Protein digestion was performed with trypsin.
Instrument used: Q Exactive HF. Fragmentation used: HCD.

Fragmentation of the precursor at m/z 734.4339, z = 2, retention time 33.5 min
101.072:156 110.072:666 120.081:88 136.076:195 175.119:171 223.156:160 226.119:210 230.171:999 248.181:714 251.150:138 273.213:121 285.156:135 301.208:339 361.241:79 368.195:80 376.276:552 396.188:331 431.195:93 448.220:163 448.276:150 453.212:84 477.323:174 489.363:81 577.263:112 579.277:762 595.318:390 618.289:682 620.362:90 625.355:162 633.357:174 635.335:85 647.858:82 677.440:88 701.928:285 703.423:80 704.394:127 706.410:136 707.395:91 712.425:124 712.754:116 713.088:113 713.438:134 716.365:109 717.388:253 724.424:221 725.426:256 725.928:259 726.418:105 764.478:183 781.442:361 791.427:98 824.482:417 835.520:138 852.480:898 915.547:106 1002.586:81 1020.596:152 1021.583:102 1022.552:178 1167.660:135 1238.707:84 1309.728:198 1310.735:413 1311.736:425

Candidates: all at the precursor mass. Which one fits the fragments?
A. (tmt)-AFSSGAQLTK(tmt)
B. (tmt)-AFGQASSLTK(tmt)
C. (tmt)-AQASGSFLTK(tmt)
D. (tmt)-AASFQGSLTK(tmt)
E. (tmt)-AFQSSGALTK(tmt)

B = (tmt)-AFGQASSLTK(tmt).

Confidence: confident
Annotation: 230.171 (cleaved tag) | 376.276 (y1+) | 301.208 (b1+) | 725.928 (p-NH3++) | 725.426 (p-H2O++) | 764.478 (y5+) | 633.357 (b4+) | 477.323 (y2+) | 101.072 (imm. Q) | 1020.596 (y8+) | 448.276 (b2+) | 1167.660 (y9+) | 704.394 (b5+) | 273.213 (a1+) | 791.427 (b6+) | 677.440 (y4+) | 120.081 (imm. F) | 1002.586 (y8-H2O+)